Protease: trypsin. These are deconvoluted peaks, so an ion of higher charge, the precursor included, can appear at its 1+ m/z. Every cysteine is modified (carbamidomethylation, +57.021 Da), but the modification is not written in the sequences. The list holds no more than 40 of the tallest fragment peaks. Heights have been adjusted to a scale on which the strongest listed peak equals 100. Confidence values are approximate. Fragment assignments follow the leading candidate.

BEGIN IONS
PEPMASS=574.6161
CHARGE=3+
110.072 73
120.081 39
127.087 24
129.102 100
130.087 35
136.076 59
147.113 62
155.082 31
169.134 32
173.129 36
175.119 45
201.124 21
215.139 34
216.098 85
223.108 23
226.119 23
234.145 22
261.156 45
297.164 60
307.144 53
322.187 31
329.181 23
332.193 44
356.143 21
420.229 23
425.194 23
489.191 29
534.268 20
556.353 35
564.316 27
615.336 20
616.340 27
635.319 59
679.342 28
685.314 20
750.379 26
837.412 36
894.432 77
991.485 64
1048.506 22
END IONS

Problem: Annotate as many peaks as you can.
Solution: imm(H) 110.072, imm(F) 120.081, y1-H2O 129.102, y1-NH3 130.087, y1 147.113, y2 307.144, internal ITN 329.181, y3 420.229, b4-CH4SO 425.194, b4 489.191, y4 534.268, y5 635.319, b6 685.314

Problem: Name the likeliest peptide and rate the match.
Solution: M[Oxidation]GFHPVTTSITNLCK
Estimated probability: 0.99
Lower-ranked matches: none close

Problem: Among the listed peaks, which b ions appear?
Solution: b4 and b6.

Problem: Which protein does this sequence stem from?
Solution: AT-rich interactive domain-containing protein 4A-like isoform X1 (LOC118275754, A0A9R0DQ33, Spodoptera frugiperda), residues 341 to 355 (not unique: other genes encoding it, 3).